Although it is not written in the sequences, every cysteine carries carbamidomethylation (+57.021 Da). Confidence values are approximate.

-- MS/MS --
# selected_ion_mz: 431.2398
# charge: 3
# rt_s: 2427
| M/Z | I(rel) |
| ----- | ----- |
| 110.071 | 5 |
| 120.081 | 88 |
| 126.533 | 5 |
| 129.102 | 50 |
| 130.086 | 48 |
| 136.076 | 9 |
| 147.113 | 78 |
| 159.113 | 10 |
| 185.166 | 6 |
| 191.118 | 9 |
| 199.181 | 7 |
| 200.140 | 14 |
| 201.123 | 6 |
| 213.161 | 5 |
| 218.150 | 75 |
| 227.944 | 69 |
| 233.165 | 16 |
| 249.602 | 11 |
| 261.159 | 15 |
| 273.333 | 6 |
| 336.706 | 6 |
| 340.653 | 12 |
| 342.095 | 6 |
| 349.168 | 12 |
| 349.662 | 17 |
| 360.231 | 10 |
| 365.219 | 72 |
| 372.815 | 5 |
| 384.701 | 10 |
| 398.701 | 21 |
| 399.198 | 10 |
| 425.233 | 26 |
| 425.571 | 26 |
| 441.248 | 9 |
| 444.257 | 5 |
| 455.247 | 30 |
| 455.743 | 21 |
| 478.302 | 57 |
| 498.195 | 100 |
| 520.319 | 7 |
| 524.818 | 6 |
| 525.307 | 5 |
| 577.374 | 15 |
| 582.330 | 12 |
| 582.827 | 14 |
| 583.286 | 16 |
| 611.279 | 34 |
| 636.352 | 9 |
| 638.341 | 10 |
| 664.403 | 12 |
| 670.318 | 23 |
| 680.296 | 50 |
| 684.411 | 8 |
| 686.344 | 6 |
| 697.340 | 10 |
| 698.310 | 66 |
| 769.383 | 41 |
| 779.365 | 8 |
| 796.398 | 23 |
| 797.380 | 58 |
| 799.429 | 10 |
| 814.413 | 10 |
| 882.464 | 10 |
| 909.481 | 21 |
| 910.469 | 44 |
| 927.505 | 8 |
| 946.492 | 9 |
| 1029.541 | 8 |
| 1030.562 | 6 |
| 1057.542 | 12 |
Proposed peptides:
1. QDDRLSVLFAK: 99%
Molecular formula: C57H94N16O18
Calculated monoisotopic mass: 1290.6932 Da
Precursor error: +3.4 ppm
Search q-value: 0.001
Protein: Alpha-2-HS-glycoprotein (Ahsg, G5BT89)
Residues: 121-131
Organism: Heterocephalus glaber
Neutral mass: 1290.698 Da
Stretches of unproven order: D3-L5
Marked peaks: 147.113 -> y1, 218.150 -> y2, 365.219 -> y3, 478.302 -> y4, 577.374 -> y5, 664.403 -> y6, 524.818 -> y9^2, 582.330 -> y10^2, 814.413 -> b7, 927.505 -> b8, 129.102 -> y1-18, 130.086 -> y1-17, 200.140 -> y2-18, 201.123 -> y2-17, 342.095 -> b3-17, 498.195 -> b4-17, 249.602 -> b4-17^2, 611.279 -> b5-17, 697.340 -> b6-18, 698.310 -> b6-17, 349.168 -> b6-18^2, 349.662 -> b6-17^2, 796.398 -> b7-18, 797.380 -> b7-17, 398.701 -> b7-18^2, 399.198 -> b7-17^2, 909.481 -> b8-18, 910.469 -> b8-17, 455.247 -> b8-18^2, 455.743 -> b8-17^2, 1057.542 -> b9-17, 425.233 -> precursor-18^3, 425.571 -> precursor-17^3, 185.166 -> internal-VL-28, 213.161 -> internal-VL, 233.165 -> internal-LF-28, 261.159 -> internal-LF, 360.231 -> internal-VLF, 120.081 -> imm(F), 582.827 -> y10^2 isotope

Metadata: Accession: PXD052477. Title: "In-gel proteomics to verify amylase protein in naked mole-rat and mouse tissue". Species in the dataset: Mus musculus and Heterocephalus glaber. The study asks how naked mole-rat hearts handle glycogen under anoxia and whether amylase protein is present in naked mole-rat and mouse organs. Heart, liver and brain homogenates from both species were separated by SDS-PAGE, and bands in the expected amylase size ranges were excised and analysed by proteomics to verify amylase. The sample: extract: in-gel tryptic digest. Protease used: trypsin. Peptides were fragmented with HCD and the spectra were recorded on Orbitrap Exploris 480.